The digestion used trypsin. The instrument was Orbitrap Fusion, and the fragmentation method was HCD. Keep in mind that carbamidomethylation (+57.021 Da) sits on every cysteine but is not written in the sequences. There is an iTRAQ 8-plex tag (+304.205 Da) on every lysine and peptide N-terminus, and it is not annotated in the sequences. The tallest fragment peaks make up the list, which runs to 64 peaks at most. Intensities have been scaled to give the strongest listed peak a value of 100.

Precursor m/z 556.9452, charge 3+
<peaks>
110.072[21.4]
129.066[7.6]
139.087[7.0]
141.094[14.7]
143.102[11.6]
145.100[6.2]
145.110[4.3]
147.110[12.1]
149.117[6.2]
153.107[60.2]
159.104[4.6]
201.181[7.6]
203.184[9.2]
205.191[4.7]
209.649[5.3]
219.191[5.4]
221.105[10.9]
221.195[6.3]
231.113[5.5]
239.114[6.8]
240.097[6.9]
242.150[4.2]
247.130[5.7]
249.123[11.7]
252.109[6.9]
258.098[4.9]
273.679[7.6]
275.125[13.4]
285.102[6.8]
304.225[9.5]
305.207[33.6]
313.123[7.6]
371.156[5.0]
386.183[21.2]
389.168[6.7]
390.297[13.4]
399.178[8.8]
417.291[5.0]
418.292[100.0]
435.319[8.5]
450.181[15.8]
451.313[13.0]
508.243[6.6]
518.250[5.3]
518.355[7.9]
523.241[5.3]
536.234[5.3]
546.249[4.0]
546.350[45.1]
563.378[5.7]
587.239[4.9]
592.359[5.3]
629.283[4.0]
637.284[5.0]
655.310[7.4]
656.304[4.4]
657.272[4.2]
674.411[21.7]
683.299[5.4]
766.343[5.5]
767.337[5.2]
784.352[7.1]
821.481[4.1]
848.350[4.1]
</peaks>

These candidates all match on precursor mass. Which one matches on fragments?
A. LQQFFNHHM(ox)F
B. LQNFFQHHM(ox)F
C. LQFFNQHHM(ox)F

The answer is A. b and y ions that find a matching peak: 8 for A, 5 for B and 5 for C.

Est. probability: 95%
Labelled peaks:
313.12	y2
450.18	y3
587.24	y4
848.35	y6
418.29	b1
546.35	b2
674.41	b3
821.48	b4
249.12	y2-64
386.18	y3-64
523.24	y4-64
637.28	y5-64
784.35	y6-64
390.30	a1
518.36	a2
389.17	int. NHH
399.18	int. FNH
536.23	int. FNHH
546.25	int. FFNH
110.07	immonium H